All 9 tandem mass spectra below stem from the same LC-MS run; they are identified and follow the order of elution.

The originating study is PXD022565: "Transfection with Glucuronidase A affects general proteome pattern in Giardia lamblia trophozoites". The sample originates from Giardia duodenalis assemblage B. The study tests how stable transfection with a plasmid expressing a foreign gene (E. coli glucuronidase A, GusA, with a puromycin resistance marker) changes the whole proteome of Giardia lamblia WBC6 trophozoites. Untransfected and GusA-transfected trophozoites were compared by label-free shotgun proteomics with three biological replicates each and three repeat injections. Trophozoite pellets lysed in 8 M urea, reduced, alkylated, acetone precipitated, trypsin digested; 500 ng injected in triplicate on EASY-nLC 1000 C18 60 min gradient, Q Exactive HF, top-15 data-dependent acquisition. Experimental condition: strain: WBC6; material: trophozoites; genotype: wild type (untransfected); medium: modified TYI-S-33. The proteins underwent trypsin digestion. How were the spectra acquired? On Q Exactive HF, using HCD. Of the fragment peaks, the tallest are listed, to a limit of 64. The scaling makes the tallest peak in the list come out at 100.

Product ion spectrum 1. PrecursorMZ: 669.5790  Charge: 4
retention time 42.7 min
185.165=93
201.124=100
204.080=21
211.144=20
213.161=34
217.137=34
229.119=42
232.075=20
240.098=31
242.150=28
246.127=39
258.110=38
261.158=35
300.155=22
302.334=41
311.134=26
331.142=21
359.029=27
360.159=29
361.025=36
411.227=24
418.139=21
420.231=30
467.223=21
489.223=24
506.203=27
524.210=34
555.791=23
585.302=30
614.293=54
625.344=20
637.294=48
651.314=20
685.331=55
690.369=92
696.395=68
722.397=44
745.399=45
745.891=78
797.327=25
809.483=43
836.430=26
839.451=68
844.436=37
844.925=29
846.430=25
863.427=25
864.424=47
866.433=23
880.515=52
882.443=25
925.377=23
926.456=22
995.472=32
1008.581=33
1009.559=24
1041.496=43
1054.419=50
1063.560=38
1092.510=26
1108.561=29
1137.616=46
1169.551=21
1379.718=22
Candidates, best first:
  EHEQIC(cam)QEIQPLKDQLAFYER picked at isotope +1 (99%)
PTMs: carbamidomethylation on C6 | Matched intensity: 31% | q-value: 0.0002 | Precursor neutral mass: 2674.287 Da (M+1 peak)
Peak annotations:
418.139 → int C(cam)QE
467.223 → y3+
506.203 → b4-H2O+
524.210 → b4+
585.302 → y9++
614.293 → y4+
637.294 → b5+
685.331 → y5+
690.369 → y11++
745.399 → y12-H2O++
745.891 → y12-NH3++
797.327 → b6+
925.377 → b7+
926.456 → y7+
995.472 → b16++
1041.496 → y8+
1054.419 → b8+
1379.718 → y11+

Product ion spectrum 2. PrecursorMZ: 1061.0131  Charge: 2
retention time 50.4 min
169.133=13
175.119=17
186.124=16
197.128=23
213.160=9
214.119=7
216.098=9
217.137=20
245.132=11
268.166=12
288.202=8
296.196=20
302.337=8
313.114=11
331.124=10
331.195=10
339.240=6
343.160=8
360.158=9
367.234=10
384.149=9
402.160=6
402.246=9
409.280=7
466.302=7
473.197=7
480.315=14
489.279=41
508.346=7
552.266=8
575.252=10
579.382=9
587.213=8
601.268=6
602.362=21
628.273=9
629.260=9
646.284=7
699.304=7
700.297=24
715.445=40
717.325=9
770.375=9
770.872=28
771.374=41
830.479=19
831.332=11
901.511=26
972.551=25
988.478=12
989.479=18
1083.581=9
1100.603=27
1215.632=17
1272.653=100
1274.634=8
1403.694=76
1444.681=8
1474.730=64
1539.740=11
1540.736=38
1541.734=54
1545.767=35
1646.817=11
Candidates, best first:
  MLDNTAAMGDQAADLLSNIR picked at isotope +1 (99%)
PTMs: none | Matched intensity: 61% | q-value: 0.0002 | Precursor neutral mass: 2120.012 Da (M+1 peak)
Peak annotations:
175.119 → y1+
216.098 → int NT
217.137 → a2+
245.132 → b2+
288.202 → y2+
313.114 → int DNT-H2O
331.124 → int DNT
343.160 → int LDN
360.158 → b3+
402.160 → int DNTA
402.246 → y3+
489.279 → y4+
575.252 → b5+
602.362 → y5+
628.273 → b6-H2O+
629.260 → b6-NH3+
646.284 → b6+
700.297 → b7-NH3+
715.445 → y6+
717.325 → b7+
830.479 → y7+
831.332 → b8-NH3+
901.511 → y8+
972.551 → y9+
1083.581 → y10-NH3+
1100.603 → y10+
1215.632 → y11+
1272.653 → y12+
1403.694 → y13+
1474.730 → y14+
1545.767 → y15+
1646.817 → y16+

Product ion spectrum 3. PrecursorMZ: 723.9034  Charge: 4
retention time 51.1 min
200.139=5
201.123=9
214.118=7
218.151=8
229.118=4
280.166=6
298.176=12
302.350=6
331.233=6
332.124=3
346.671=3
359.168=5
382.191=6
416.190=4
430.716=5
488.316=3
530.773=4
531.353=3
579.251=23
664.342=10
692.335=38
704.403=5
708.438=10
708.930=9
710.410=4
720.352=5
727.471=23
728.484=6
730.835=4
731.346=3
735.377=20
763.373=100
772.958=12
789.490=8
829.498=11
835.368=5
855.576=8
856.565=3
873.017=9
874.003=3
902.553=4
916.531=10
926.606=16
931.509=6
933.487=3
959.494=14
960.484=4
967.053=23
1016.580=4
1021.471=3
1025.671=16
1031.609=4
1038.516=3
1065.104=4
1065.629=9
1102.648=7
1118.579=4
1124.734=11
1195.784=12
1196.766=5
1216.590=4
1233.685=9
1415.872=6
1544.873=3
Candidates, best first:
  RSDGYLAPVTSSLEGYAVVAKPVSILAK picked at isotope +1 (99%)
PTMs: none | Matched intensity: 77% | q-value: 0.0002 | Species: Giardia duodenalis | Precursor neutral mass: 2891.584 Da (M+1 peak)
Peak annotations:
200.139 → y2-H2O+
201.123 → y2-NH3+
218.151 → y2+
280.166 → int PVT-H2O
298.176 → int PVT
331.233 → y3+
346.671 → b6++
359.168 → b3+
382.191 → b7++
416.190 → b4+
430.716 → b8++
530.773 → b10++
531.353 → y5+
579.251 → b5+
664.342 → a6+
692.335 → b6+
708.438 → y14++
710.410 → y21+++
727.471 → y7+
735.377 → a7+
763.373 → b7+
772.958 → y15++
829.498 → y16++
855.576 → y8+
873.017 → y17++
916.531 → y18++
926.606 → y9+
959.494 → b9+
967.053 → y19++
1016.580 → y20++
1025.671 → y10+
1065.104 → y21++
1124.734 → y11+
1195.784 → y12+
1216.590 → b12-H2O+
1415.872 → y14+

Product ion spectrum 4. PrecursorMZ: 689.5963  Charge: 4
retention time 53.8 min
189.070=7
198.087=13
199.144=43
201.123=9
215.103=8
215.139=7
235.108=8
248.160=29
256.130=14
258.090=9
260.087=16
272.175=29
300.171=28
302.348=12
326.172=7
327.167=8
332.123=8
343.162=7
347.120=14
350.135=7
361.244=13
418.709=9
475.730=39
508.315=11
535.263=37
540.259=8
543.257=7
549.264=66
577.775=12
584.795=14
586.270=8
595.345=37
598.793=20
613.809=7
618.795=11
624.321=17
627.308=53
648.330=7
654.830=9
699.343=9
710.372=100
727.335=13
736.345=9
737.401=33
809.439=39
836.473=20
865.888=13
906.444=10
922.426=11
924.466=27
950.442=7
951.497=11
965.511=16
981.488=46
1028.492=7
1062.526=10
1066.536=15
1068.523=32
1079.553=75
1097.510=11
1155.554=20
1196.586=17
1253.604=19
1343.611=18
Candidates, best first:
  VVPASAC(cam)VIHNFVGM(ox)SSGDVDSFLTK picked at isotope +2 (90%)
PTMs: carbamidomethylation on C7 and oxidation on M15 | Matched intensity: 37% | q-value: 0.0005 | Precursor neutral mass: 2754.356 Da (M+2 peak)
Peak annotations:
199.144 → b2+
248.160 → y2+
256.130 → int PAS
260.087 → int SGD
327.167 → int PASA
332.123 → int DSF-H2O
347.120 → int SSGD
350.135 → int DSF
361.244 → y3+
508.315 → y4+
595.345 → y5+
648.330 → b12++
710.372 → y6+
809.439 → y7+
924.466 → y8+
981.488 → y9+
1068.523 → y10+
1155.554 → y11+

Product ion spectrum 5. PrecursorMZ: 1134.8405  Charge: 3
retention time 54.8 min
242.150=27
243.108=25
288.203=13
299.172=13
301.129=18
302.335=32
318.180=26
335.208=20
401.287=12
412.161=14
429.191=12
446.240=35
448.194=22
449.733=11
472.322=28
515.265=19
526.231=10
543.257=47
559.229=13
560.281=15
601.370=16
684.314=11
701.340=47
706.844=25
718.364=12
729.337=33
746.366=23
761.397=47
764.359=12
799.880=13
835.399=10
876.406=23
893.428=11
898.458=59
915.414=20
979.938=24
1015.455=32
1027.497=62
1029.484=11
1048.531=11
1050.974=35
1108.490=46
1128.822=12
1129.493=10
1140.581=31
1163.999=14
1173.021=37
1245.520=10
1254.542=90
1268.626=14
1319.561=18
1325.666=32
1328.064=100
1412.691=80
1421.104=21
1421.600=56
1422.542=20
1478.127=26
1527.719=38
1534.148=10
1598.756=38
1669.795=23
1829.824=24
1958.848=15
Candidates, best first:
  FGLQNWFYEDAAEC(cam)AADSGQIEHC(cam)EALLR picked at isotope +2 (99%)
PTMs: carbamidomethylation on C14 and carbamidomethylation on C24 | Matched intensity: 85% | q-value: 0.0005 | Precursor neutral mass: 3401.500 Da (M+2 peak)
Peak annotations:
242.150 → int LQ
243.108 → int QN
288.203 → y2+
299.172 → int GLQ
301.129 → int NW
318.180 → b3+
401.287 → y3+
446.240 → b4+
448.194 → int NWF
449.733 → y7++
472.322 → y4+
543.257 → b5-NH3+
560.281 → b5+
601.370 → y5+
706.844 → y12++
718.364 → a6+
729.337 → b6-NH3+
746.366 → b6+
761.397 → y6+
764.359 → y13++
799.880 → y14++
835.399 → y15++
876.406 → b7-NH3+
893.428 → b7+
898.458 → y7+
915.414 → y16++
979.938 → y17++
1015.455 → y18++
1027.497 → y8+
1050.974 → y19++
1108.490 → y20++
1140.581 → y9+
1163.999 → y21-H2O++
1173.021 → y21++
1245.520 → y22-H2O++
1254.542 → y22++
1268.626 → y10+
1319.561 → y23-NH3++
1325.666 → y11+
1328.064 → y23++
1412.691 → y12+
1421.104 → y24++
1421.600 → y24++ M+1
1478.127 → y25++
1527.719 → y13+
1598.756 → y14+
1669.795 → y15+
1829.824 → y16+
1958.848 → y17+

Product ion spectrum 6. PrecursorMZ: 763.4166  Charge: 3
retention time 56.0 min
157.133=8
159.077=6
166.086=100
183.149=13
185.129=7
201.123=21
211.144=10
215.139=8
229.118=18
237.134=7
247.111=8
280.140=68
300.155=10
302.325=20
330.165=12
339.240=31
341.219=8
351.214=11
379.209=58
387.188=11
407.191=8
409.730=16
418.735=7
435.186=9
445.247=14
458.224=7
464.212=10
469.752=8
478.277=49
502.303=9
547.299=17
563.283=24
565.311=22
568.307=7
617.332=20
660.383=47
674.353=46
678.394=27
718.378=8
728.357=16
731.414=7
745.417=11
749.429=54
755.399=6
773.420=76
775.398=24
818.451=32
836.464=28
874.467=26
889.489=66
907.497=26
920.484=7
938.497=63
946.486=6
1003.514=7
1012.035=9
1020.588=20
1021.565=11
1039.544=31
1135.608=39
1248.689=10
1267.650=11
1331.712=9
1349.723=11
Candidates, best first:
  AAHVVSIASAIDITPLKYDGVF picked at isotope +1 (99%)
PTMs: none | Matched intensity: 83% | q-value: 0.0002 | Precursor neutral mass: 2287.228 Da (M+1 peak)
Peak annotations:
157.133 → int IA-CO
159.077 → int AS
166.086 → y1+
183.149 → int PL-CO
185.129 → int IA
201.123 → int SI
211.144 → int PL
215.139 → int IT
229.118 → int ID
237.134 → int HV
280.140 → b3+
300.155 → int AID
330.165 → int DIT
339.240 → int PLK
351.214 → a4+
379.209 → b4+
387.188 → int SAID
407.191 → int KYD
409.730 → b9-H2O++
418.735 → b9++
435.186 → int YDGV
445.247 → b10-H2O++
464.212 → int KYDG
469.752 → y8++
478.277 → b5+
502.303 → int PLKY
547.299 → b6-H2O+
565.311 → b6+
568.307 → b12++
617.332 → int PLKYD
660.383 → b7-H2O+
674.353 → int PLKYDG
678.394 → b7+
728.357 → y6+
731.414 → b8-H2O+
749.429 → b8+
818.451 → b9-H2O+
836.464 → b9+
889.489 → b10-H2O+
907.497 → b10+
920.484 → y8-H2O+
938.497 → y8+
1012.035 → b20++
1020.588 → b11+
1039.544 → y9+
1135.608 → b12+
1248.689 → b13+
1267.650 → y11+
1331.712 → b14-H2O+
1349.723 → b14+

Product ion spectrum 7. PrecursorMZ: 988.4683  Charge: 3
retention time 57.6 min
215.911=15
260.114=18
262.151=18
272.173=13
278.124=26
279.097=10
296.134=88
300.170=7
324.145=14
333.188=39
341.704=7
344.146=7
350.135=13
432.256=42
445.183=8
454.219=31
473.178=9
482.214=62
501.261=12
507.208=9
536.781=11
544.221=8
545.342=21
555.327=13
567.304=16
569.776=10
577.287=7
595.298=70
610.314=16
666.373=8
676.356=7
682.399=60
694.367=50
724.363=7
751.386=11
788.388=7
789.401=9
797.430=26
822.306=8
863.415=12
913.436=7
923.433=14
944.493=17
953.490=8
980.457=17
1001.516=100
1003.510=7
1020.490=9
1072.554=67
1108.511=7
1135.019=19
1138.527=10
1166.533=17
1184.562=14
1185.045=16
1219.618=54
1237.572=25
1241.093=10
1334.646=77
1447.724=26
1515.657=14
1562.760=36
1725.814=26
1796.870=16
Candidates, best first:
  ASHWLVGGDGWAYDIDFAGFDHIVASR picked at isotope +1 (99%)
PTMs: none | Matched intensity: 88% | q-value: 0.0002 | Species: Giardia duodenalis | Precursor neutral mass: 2962.383 Da (M+1 peak)
Peak annotations:
262.151 → y2+
278.124 → b3-H2O+
279.097 → int YD
296.134 → b3+
300.170 → int WL
324.145 → int HW
333.188 → y3+
341.704 → y6++
344.146 → int DID
350.135 → int AYD
432.256 → y4+
454.219 → a4+
482.214 → b4+
501.261 → y9++
507.208 → int YDID
536.781 → y10++
545.342 → y5+
567.304 → a5+
577.287 → b5-H2O+
595.298 → b5+
610.314 → y11++
666.373 → a6+
676.356 → b6-H2O+
682.399 → y6+
694.367 → b6+
724.363 → y13++
751.386 → b7+
797.430 → y7+
863.415 → y15++
923.433 → b9+
944.493 → y8+
980.457 → b10+
1001.516 → y9+
1020.490 → y18++
1072.554 → y10+
1135.019 → y21++
1166.533 → b11+
1184.562 → y22++
1219.618 → y11+
1237.572 → b12+
1241.093 → y23++
1334.646 → y12+
1447.724 → y13+
1515.657 → b14+
1562.760 → y14+
1725.814 → y15+
1796.870 → y16+

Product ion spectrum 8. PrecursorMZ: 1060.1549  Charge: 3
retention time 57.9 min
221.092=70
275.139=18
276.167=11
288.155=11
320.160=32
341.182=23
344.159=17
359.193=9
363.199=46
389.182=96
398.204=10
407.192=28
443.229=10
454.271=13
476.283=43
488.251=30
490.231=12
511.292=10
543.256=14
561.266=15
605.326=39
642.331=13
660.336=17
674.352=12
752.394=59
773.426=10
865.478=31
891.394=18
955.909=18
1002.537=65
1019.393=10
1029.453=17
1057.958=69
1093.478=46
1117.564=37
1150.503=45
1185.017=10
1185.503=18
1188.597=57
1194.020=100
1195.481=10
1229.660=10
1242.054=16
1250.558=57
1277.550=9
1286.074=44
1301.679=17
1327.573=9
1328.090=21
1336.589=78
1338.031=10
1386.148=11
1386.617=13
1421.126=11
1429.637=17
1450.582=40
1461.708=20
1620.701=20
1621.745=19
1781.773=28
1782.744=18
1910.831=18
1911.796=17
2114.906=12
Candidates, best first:
  GYVSVTALSNAGFEC(cam)C(cam)C(cam)IADHLFELSTR picked at isotope +1 (99%)
PTMs: carbamidomethylation on C15, carbamidomethylation on C16 and carbamidomethylation on C17 | Matched intensity: 81% | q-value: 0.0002 | Precursor neutral mass: 3177.443 Da (M+1 peak)
Peak annotations:
221.092 → b2+
276.167 → y2+
288.155 → int SVT
320.160 → b3+
359.193 → int SVTA
363.199 → y3+
389.182 → b4-H2O+
407.192 → b4+
476.283 → y4+
488.251 → b5-H2O+
605.326 → y5+
660.336 → b7-H2O+
752.394 → y6+
773.426 → b8-H2O+
865.478 → y7+
891.394 → y14++
955.909 → y15++
1002.537 → y8+
1029.453 → y16++
1057.958 → y17++
1093.478 → y18++
1117.564 → y9+
1150.503 → y19++
1185.017 → y20-H2O++
1185.503 → y20-NH3++
1188.597 → y10+
1194.020 → y20++
1242.054 → y21-NH3++
1250.558 → y21++
1277.550 → y22-NH3++
1286.074 → y22++
1301.679 → y11+
1328.090 → y23-NH3++
1336.589 → y23++
1386.148 → y24++
1421.126 → y25-NH3++
1429.637 → y25++
1461.708 → y12+
1621.745 → y13+
1781.773 → y14+
1910.831 → y15+
2114.906 → y17+

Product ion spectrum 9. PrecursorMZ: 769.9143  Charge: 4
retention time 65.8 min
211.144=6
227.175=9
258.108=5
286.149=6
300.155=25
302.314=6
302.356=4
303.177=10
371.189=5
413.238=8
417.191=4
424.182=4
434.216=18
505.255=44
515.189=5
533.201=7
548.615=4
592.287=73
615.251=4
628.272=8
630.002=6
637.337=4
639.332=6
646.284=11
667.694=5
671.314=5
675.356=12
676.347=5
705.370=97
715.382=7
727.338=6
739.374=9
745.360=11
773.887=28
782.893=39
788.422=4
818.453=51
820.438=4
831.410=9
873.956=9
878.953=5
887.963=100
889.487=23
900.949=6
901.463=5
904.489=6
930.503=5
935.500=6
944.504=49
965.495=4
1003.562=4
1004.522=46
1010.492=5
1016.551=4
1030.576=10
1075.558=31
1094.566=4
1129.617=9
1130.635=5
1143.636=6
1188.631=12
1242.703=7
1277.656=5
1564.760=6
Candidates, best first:
  EATC(cam)AIVKPHAVAESPIIIADAIISAMQR picked at isotope +1 (99%)
PTMs: carbamidomethylation on C4 | Matched intensity: 86% | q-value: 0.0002 | Species: Giardia duodenalis | Precursor neutral mass: 3075.628 Da (M+1 peak)
Peak annotations:
211.144 → int PI
227.175 → int II
258.108 → int ADA
286.149 → y2-NH3+
300.155 → int VAE
303.177 → y2+
371.189 → int AVAE
413.238 → int IIAD
417.191 → y3-NH3+
434.216 → y3+
505.255 → y4+
515.189 → b5-H2O+
533.201 → b5+
592.287 → y5+
628.272 → b6-H2O+
630.002 → b18+++
639.332 → b12++
646.284 → b6+
667.694 → b19+++
705.370 → y6+
727.338 → b7-H2O+
739.374 → b14++
745.360 → b7+
773.887 → b15-H2O++
782.893 → b15++
818.453 → y7+
831.410 → b16++
878.953 → b17-H2O++
887.963 → b17++
889.487 → y8+
935.500 → b18-H2O++
944.504 → b18++
1004.522 → y9+
1075.558 → y10+
1129.617 → b22++
1188.631 → y11+
1242.703 → b24++
1277.656 → b12+
1564.760 → b15+